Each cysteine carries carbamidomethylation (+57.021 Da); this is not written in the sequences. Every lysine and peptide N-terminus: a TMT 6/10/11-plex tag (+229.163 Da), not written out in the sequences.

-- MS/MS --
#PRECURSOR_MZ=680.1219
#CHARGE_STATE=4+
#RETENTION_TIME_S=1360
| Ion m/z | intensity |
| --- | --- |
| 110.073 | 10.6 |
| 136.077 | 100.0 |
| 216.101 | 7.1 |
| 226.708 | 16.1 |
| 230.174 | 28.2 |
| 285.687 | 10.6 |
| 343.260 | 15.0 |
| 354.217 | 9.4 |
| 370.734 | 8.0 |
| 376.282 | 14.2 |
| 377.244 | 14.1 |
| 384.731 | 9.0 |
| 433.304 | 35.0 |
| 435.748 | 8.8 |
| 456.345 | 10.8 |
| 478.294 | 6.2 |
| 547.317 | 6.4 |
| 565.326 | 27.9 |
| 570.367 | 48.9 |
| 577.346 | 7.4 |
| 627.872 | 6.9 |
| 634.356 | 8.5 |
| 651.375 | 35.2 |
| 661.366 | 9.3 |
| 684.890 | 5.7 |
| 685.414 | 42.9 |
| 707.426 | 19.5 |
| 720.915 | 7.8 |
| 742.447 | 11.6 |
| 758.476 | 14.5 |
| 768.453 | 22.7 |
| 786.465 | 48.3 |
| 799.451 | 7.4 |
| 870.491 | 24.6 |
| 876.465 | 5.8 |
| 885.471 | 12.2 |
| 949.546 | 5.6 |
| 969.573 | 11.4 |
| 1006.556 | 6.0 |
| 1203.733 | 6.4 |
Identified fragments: 376.282: y1 +K; 433.304: y2 +G; 570.367: y3 +H; 285.687: y3^2+; 707.426: y4 +H; 354.217: y4^2+; 870.491: y5 +Y; 435.748: y5^2+; 969.573: y6 +V; 577.346: y8^2+ +AL; 627.872: y9^2+ +T; 684.890: y10^2+ +N; 799.451: y13^2+ +GTA; 343.260: b1 +I; 456.345: b2 +L; 685.414: b4 +DN; 786.465: b5 +T; 949.546: b6 +Y; 1006.556: b7 +G; 876.465: y15-NH3^2+; 768.453: b5-H2O; 758.476: a5; 216.101: int. NT; 110.073: immonium H; 136.077: immonium Y; 230.174: intact tag
Proposed peptides:
1) ILDNTYGNGTANTALVYHHGK (near certain, 99%)
Chemical formula: C115[13C]8H191N31[15N]2O36 | Theoretical neutral mass: 2716.4339 Da | Mass error: +9.1 ppm | Explained intensity: 75% | Bonds covered: 16 of 20 | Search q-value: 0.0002 | Observed mass: 2716.458 Da

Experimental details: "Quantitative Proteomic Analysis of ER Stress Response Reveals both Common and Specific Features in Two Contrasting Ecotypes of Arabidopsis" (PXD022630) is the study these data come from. The biological source of the sample is Arabidopsis thaliana. Conditions of this sample: material: whole seedlings. Digestion: trypsin. Recorded with HCD fragmentation (instrument: Q Exactive).